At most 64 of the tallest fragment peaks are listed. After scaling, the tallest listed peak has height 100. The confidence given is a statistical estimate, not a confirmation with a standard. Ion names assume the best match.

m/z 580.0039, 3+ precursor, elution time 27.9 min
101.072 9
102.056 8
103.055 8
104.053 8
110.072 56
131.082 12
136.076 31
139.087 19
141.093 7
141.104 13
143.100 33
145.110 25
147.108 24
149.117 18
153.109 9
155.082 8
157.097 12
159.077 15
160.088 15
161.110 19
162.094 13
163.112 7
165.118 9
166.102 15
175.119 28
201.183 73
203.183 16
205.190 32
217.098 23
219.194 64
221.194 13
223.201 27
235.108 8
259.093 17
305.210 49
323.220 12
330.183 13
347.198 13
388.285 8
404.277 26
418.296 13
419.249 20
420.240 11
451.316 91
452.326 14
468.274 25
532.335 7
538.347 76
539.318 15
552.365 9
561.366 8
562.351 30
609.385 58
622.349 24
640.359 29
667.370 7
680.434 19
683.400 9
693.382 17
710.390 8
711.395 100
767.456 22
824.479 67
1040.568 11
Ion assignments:
| m/z | ion |
|---|---|
| 451.316 | y1 |
| 538.347 | y2 |
| 609.385 | y3 |
| 767.456 | y5 |
| 468.274 | b1 |
| 640.359 | b3 |
| 711.395 | b4 |
| 824.479 | b5 |
| 622.349 | b3-H2O |
| 693.382 | b4-H2O |
| 1040.568 | b7-H2O |
| 683.400 | a4 |
| 136.076 | immonium Y |
| 305.210 | cleaved tag |
Proposed peptides:
1. (itraq8)-YATALFSAASK(itraq8): 99%
Modified residues: an iTRAQ 8-plex tag on the N-terminus and an iTRAQ 8-plex tag on K11 | Formula: C66[13C]14H128N18[15N]2O22 | Share of listed intensity explained: 40% | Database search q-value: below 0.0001 | Measured neutral mass: 1736.990 Da

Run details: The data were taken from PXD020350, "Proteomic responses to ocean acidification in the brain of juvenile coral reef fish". The specimen is from Acanthochromis polyacanthus. Sample details: material: whole brain; time: juvenile, 5 weeks old; extract: protein, tryptic peptides, SCX fractionated; mixed channels: control and elevated CO2 (short-term, long-term, inter-generational) for sensitive and tolerant parental phenotypes. Digestion was done with trypsin. Instrument: Q Exactive HF.